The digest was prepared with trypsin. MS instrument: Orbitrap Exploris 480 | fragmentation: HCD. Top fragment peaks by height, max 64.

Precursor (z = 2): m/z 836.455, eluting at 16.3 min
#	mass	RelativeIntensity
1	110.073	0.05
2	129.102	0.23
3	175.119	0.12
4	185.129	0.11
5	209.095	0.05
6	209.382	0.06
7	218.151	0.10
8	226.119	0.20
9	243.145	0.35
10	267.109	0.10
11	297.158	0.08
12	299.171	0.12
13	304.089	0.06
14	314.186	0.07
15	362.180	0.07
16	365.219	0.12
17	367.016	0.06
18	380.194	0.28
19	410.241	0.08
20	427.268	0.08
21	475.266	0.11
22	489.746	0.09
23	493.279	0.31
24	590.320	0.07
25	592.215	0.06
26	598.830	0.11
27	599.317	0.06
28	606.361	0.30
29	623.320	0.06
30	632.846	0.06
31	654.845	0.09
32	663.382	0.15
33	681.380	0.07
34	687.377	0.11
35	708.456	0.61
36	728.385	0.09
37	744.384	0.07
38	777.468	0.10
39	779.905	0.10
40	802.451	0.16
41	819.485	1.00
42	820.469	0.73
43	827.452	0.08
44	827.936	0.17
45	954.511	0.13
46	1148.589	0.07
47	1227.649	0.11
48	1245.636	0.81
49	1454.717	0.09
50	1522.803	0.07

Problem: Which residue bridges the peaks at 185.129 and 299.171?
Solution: Difference 114.042, in line with asparagine (N) (residue mass 114.043).

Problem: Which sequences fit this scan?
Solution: IANKPGHFVNTQFAK [near certain, 99%]

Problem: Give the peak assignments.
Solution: 110.073 Imm-H, 129.102 y(1)-H2O, 185.129 b(2), 218.151 y(2), 299.171 b(3), 314.186 int(ANK), 365.219 y(3), 410.241 b(4)-NH3, 427.268 b(4), 475.266 y(4)-H2O, 493.279 y(4), 590.320 b(11)++, 623.320 y(11)++, 687.377 y(12)++, 744.384 y(13)++, 779.905 y(14)++, 827.452 precursor-H2O++, 827.936 precursor-NH3++, 954.511 y(8), 1148.589 y(10), 1227.649 y(11)-H2O, 1245.636 y(11)

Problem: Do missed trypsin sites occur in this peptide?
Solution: None were missed.

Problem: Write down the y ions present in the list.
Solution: y2, y3, y4, y8, y10, y11, y12, y13 and y14.

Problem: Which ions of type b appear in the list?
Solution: b2, b3, b4 and b11.